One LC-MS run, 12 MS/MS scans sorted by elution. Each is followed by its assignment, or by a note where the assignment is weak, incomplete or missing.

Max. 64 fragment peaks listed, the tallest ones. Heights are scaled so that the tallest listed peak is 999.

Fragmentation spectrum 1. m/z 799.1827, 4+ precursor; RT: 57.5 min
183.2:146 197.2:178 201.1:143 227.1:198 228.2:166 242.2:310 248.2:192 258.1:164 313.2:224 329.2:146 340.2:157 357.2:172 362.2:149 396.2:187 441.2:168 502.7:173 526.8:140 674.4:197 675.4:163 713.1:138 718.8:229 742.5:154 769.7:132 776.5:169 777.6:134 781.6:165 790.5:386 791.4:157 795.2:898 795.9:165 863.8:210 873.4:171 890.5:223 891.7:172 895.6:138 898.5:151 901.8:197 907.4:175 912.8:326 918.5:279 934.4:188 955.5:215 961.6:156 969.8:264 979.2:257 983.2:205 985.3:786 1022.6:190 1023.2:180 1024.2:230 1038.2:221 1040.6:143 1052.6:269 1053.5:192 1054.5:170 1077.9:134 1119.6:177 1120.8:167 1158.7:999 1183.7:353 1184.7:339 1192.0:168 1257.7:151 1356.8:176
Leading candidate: KIAEQELLDASERVQ(deam)LLHTQNTSLINTK
P(correct): 40%
Competing matches: KIAEQELLDASERVQLLHTQ(deam)NTSLINTK (prob. 25%); KIAEQELLDASERVQLLHTQN(deam)TSLINTK (prob. 15%)
The peaks do not settle the modification site.
Observed mass: 3192.702 Da
Fragment annotation (top candidate):
985.3,y26+++
912.8,b16++
242.2,b2
918.5,y24+++
969.8,b17++
313.2,b3
890.5,y8
1038.2,b18++
983.2,b26+++
248.2,y2
1022.6,b9-H2O or y27+++
934.4,y16++
1119.6,y10
907.4,b24+++ or b8-H2O
873.4,y8-NH3
776.5,y7
1192.0,y21++
362.2,y3
1040.6,b9
1077.9,y19++

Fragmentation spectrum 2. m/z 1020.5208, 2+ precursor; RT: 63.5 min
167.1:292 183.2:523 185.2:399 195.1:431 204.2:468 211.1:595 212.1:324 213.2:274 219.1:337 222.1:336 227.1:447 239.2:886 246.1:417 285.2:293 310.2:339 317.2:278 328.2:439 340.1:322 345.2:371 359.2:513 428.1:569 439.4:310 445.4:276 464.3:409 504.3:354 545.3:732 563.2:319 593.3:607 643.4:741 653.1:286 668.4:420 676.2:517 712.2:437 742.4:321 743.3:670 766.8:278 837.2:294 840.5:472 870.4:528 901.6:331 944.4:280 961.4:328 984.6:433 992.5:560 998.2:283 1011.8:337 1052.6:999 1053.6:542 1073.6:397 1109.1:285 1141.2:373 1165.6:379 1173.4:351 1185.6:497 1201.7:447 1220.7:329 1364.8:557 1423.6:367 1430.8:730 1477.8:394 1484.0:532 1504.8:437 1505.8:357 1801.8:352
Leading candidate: (fo)-NFSSVLYKEDVSPGTAIGK
P(correct): 85%
Competing matches: nothing close
PTMs: formylation on the N-terminus; Error: +2.9 ppm; Share of listed intensity explained: 23%; Bonds covered: 9 of 18; Observed mass: 2039.027 Da
Fragment annotation:
643.4,y7
545.3,b5-H2O
1364.8,y13
676.2,b6
359.2,b3-H2O
204.2,y2
1201.7,y12
464.3,b4
1073.6,y11
1477.8,y14
1011.8,parent-H2O++
563.2,b5
944.4,y10
317.2,y3

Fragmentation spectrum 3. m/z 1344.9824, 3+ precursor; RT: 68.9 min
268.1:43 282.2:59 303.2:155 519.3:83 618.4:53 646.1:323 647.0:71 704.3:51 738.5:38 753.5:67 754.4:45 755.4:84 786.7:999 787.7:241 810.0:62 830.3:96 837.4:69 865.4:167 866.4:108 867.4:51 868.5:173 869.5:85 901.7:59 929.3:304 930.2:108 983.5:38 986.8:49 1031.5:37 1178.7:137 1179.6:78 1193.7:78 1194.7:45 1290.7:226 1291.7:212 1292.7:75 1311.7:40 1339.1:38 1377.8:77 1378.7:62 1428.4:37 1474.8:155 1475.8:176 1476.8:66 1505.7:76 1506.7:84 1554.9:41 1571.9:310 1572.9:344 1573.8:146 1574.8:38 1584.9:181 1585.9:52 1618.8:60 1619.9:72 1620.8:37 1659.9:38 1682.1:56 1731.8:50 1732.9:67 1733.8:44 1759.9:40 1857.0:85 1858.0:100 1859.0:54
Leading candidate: unknown
Observed mass: 4031.925 Da

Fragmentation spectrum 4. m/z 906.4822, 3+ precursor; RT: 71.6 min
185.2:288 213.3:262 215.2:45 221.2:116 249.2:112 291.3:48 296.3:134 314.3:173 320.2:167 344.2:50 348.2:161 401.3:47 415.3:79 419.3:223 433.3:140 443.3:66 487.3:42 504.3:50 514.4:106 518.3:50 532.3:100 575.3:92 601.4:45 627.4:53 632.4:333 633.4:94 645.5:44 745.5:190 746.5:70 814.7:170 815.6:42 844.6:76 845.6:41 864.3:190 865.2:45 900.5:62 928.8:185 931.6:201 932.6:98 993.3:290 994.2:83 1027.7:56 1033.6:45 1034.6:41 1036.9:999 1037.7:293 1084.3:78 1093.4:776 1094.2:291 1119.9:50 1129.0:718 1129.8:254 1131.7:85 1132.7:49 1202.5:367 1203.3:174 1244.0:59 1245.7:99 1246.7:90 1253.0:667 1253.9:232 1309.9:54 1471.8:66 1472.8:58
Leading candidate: VLTFALSEEVRPQ(deam)DTVSVIGGVAGGSK
P(correct): 90%
Competing matches: nothing close
PTMs: deamidation on Q13; Error: -1.3 ppm; Share of listed intensity explained: 67%; Bonds covered: 17 of 26; Observed mass: 2716.425 Da
Fragment annotation:
1036.9,y21++
1093.4,y22++
1129.0,y23++
1253.0,y25++
1202.5,y24++
632.4,y8
185.2,a2
213.3,b2
419.3,y5
931.6,y11
745.5,y9
928.8,b17-H2O++ or y19++
314.3,b3
348.2,y4
433.3,a4
296.3,b3-H2O
514.4,b5-H2O
532.3,b5
1245.7,b11
932.6,y11 M+1
633.4,y8 M+1
575.3,y7
1131.7,y13
746.5,y9 M+1
443.3,b4-H2O
1471.8,b13
1309.9,y26++
627.4,b6-H2O
518.3,y6
1132.7,y13 M+1
291.3,y3
401.3,y5-H2O
645.5,b6

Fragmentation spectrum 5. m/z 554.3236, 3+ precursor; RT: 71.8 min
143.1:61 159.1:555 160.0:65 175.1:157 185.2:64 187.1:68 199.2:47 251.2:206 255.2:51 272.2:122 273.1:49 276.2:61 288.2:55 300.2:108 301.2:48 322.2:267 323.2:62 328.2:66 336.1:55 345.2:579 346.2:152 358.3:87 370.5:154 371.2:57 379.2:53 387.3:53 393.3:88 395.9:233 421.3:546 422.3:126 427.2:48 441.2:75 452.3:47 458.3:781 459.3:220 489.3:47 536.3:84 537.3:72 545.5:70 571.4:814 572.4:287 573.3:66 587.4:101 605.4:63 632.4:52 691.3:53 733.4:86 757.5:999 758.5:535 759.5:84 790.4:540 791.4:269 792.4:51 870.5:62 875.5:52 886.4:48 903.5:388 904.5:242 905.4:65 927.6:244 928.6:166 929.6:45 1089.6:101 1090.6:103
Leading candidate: LHAVPSQ(deam)GLWLLGLR
P(correct): 60%
Competing matches: LHAVPSQGLWLLGLR with an M+1 precursor (prob. 25%)
A deamidated peptide is hard to tell from a heavier isotope of the unmodified one.
Observed mass: 1659.949 Da
Fragment annotation (top candidate):
757.5,y6
571.4,y5
458.3,y4
345.2,y3
159.1,imm. W
421.3,b4
758.5,y6 M+1
322.2,b3
927.6,y8
459.3,y4 M+1
251.2,b2
928.6,y8 M+1
175.1,y1
422.3,b4 M+1
1090.6,b10
587.4,b6-H2O
393.3,a4
328.2,y3-NH3
605.4,b6
870.5,y7
288.2,y2
387.3,b8-H2O++
379.2,y6++

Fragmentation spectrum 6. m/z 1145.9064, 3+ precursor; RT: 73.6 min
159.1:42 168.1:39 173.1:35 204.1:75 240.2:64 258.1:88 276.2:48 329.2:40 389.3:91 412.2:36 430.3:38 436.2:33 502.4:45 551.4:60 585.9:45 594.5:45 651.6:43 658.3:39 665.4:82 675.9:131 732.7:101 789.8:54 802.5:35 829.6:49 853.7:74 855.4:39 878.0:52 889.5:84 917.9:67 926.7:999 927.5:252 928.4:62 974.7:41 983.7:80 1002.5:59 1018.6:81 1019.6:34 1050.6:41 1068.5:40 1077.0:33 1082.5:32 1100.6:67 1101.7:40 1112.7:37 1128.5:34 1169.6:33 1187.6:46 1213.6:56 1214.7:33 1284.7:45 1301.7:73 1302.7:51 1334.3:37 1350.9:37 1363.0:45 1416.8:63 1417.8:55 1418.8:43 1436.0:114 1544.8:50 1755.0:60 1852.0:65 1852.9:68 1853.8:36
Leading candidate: VTGVTAEKC(triox)YLAWNPPLQDGGANISHYIIEK
P(correct): 75%
Competing matches: nothing close
Observed mass: 3434.697 Da
Fragment annotation:
926.7,y17++
389.3,y3
258.1,b3
889.5,y7
665.4,y5
983.7,y18++
1301.7,y12
1852.9,y17 M+1
1100.6,b10
1852.0,y17
240.2,b3-H2O
1416.8,y13
1755.0,y16
1002.5,y8
1213.6,b11
1417.8,y13 M+1
878.0,y16++
1302.7,y12 M+1
1544.8,y14
829.6,y15++
276.2,y2
1187.6,y10
594.5,y10++
502.4,y4
159.1,imm. W
1101.7,b10 M+1
329.2,a4
658.3,b7
430.3,a5
802.5,y6
173.1,a2
1169.6,y10-H2O
1214.7,b11 M+1
1082.5,b10-H2O

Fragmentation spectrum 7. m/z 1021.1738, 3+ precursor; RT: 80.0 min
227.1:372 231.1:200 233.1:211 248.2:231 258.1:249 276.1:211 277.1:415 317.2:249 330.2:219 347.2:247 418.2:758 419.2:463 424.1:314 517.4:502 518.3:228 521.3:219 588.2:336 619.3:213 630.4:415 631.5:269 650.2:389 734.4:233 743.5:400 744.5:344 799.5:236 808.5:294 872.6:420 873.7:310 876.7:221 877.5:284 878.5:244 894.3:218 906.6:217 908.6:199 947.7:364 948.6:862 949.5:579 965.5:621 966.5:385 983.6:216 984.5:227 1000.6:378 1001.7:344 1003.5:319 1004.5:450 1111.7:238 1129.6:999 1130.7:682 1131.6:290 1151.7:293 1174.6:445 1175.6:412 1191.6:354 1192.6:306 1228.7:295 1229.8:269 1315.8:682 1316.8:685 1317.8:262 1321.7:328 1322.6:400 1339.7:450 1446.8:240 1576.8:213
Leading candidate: QFAPIHAEAPEFMEM(ox)SVEQEILVTGIK with an M+1 precursor
P(correct): 85%
Competing matches: nothing close
PTMs: oxidation on M15; Share of listed intensity explained: 51%; Bonds covered: 15 of 26; Observed mass: 3060.500 Da (M+1 peak)
Fragment annotation:
1129.6,y10
418.2,y4
1316.8,y12 M+1
1130.7,y10 M+1
1315.8,y12
965.5,b9
517.4,y5
1174.6,b11-NH3
872.6,y8
630.4,y6
1175.6,b11-NH3 M+1
1322.6,b23++
743.5,y7
1000.6,y9
1191.6,b11
1192.6,b11 M+1
1228.7,y11
877.5,b8-NH3
1229.8,y11 M+1
258.1,b2-H2O
317.2,y3
347.2,b3
1111.7,y10-H2O
248.2,a2
518.3,y5 M+1
330.2,b3-NH3
894.3,b8
983.6,y9-NH3
276.1,b2

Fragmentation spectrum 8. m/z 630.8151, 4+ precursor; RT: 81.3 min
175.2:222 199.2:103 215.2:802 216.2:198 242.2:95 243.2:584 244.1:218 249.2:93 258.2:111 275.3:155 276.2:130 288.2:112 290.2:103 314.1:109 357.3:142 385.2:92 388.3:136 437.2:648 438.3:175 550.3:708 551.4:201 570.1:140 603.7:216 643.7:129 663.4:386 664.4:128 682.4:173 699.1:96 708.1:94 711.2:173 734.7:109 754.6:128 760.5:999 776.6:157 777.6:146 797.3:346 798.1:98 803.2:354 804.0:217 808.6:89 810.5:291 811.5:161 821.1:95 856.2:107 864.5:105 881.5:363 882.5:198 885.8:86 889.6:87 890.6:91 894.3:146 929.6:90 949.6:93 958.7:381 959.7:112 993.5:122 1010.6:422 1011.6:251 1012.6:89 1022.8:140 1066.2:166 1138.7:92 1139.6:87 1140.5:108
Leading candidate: IEFSKEQQ(deam)DEFKEAFLLFDR
P(correct): 45%
Competing matches: IEFSKEQ(deam)QDEFKEAFLLFDR (prob. 45%)
The peaks do not settle the modification site.
Observed mass: 2519.231 Da
Fragment annotation (top candidate):
760.5,y18+++
215.2,a2
550.3,y4
437.2,y3
243.2,b2
1010.6,y8
663.4,y5
958.7,y15++
881.5,y7
803.2,y19+++
810.5,y6
1011.6,y8 M+1
175.2,y1
551.4,y4 M+1
882.5,y7 M+1
438.3,y3 M+1
1066.2,y17++
811.5,y6 M+1
894.3,y14++
1022.8,y16++
643.7,y10++
664.4,y5 M+1
856.2,b14++
864.5,y7-NH3
290.2,y2
708.1,y11++
1138.7,y9
929.6,b15++

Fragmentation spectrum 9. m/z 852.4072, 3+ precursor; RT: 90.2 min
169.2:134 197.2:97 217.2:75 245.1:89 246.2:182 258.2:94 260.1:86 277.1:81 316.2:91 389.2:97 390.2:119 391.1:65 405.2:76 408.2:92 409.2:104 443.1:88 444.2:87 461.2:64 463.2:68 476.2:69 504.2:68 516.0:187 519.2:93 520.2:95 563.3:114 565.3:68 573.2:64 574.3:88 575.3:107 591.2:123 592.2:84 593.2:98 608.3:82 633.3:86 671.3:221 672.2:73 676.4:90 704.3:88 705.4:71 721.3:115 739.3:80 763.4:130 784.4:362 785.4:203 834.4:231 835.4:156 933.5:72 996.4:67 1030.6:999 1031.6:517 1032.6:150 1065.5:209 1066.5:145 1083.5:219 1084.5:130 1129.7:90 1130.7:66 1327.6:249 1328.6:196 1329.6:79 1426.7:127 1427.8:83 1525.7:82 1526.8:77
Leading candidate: (fo)-FNDEHIPDSPFVVPVASLSDDAR
P(correct): 55%
Competing matches: nothing close
Observed mass: 2554.200 Da
Fragment annotation:
1030.6,y10
1031.6,y10 M+1
784.4,b6
1327.6,b11
834.4,y8
671.3,b5
1083.5,b9
1065.5,b9-H2O
785.4,b6 M+1
1328.6,b11 M+1
516.0,y10++
246.2,y2
835.4,y8 M+1
1084.5,b9 M+1
763.4,y7
1426.7,b12
563.3,y5
1129.7,y11
676.4,y6
1427.8,b12 M+1
1525.7,b13
1526.8,b13 M+1
405.2,b3
672.2,b5 M+1
933.5,y9
476.2,y4
565.3,y11++
996.4,b8
1130.7,y11 M+1

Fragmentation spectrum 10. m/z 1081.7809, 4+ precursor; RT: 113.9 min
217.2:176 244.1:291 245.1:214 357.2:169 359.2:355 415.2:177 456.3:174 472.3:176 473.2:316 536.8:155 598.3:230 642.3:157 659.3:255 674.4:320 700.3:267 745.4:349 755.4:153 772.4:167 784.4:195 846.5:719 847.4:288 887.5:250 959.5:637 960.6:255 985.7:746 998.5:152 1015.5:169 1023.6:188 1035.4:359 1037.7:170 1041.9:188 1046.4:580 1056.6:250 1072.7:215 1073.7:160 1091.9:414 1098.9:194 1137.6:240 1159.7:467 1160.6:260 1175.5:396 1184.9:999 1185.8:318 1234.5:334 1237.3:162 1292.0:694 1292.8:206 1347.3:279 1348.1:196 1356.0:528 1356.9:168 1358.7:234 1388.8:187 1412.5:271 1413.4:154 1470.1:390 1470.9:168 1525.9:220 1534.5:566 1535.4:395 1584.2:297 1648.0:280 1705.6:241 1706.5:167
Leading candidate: AAPFNNWLDGAVEDLQDVWLVHSVEETQSLLTAHDQFK with an M+1 precursor
P(correct): 40%
Competing matches: AAPFNNWLDGAVEDLQDVWLVHSVEETQ(deam)SLLTAHDQFK (prob. 25%); AAPFNNWLDGAVEDLQ(deam)DVWLVHSVEETQSLLTAHDQFK (prob. 5%)
Observed mass: 4323.094 Da (M+1 peak)
Fragment annotation (top candidate):
1184.9,y20++
985.7,y17++
846.5,y7
1292.0,y22++
959.5,y8
1534.5,y26++
1356.0,y23++
1159.7,y10
1091.9,y19++
1470.1,y25++
1035.4,y18++
745.4,y6
1234.5,y21++
674.4,y5
1584.2,y27++
847.4,y7 M+1
1648.0,y29++
1412.5,y24++
1160.6,y10 M+1
960.6,y8 M+1
1056.6,y27+++
1705.6,y30++
1137.6,y30+++
598.3,b6-NH3
1072.7,y9
784.4,b7-NH3
1098.9,y29+++
1023.6,y26+++
1388.8,y12
1237.3,b22-H2O++ or y32+++
1073.7,y9 M+1
536.8,y9++

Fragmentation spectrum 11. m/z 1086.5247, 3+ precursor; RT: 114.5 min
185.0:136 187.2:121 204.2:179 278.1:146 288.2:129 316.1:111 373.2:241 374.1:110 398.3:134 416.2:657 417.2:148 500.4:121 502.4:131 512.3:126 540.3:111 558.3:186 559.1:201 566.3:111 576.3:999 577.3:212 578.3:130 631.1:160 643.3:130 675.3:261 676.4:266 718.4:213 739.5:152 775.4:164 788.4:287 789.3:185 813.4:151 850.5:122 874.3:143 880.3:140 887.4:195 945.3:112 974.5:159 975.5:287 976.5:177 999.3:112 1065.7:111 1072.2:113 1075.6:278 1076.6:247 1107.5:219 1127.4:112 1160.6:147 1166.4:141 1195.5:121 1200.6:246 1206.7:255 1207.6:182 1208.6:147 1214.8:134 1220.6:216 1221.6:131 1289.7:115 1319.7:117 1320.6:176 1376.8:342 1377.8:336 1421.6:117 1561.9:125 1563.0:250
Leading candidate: NYDGDVQSDILAQGFGSLGLMTSVLVC(cam)PDGK with an M+1 precursor
P(correct): 85%
Competing matches: nothing close
PTMs: carbamidomethylation on C27; Share of listed intensity explained: 47%; Bonds covered: 14 of 30; Observed mass: 3256.552 Da (M+1 peak)
Fragment annotation:
576.3,y5
416.2,y4
1376.8,y13
1377.8,y13 M+1
788.4,y7
1075.6,y10
675.3,y6
1206.7,y11
1107.5,b10
1220.6,b11
577.3,y5 M+1
887.4,y8
558.3,y5-H2O
789.3,y7 M+1
1207.6,y11 M+1
204.2,y2
974.5,y9
417.2,y4 M+1
278.1,b2
1221.6,b11 M+1
187.2,y2-NH3
1319.7,y12

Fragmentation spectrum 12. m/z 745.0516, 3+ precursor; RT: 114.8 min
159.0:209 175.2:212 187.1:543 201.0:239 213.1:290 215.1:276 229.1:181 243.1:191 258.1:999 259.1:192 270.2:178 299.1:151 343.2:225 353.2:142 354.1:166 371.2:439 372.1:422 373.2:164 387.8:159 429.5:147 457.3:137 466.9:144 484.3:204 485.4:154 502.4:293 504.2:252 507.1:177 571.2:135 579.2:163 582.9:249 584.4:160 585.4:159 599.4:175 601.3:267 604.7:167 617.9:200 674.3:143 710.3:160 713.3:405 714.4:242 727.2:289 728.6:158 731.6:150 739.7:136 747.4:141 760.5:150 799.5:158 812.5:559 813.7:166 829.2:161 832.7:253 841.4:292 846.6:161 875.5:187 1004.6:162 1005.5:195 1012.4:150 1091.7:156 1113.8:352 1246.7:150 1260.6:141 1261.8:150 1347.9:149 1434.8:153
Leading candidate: no reliable match
Observed mass: 2232.133 Da

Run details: organism=Homo sapiens. Cryosections lysed in SDS buffer with sonication, reduced (TCEP), alkylated (IAA), S-Trap trypsin digestion; nano-LC C18 120 min gradient, DIA acquisition on Orbitrap with iRT standards; MaxQuant library-based LFQ. Sample details: material: skeletal muscle biopsy; clinical group: healthy (no neuromuscular disorder); extract: whole tissue protein lysate, tryptic digest. Enzyme: trypsin. Instrument: Orbitrap Fusion Lumos, HCD. Fragments were measured at unit resolution, so match them within 0.5 m/z.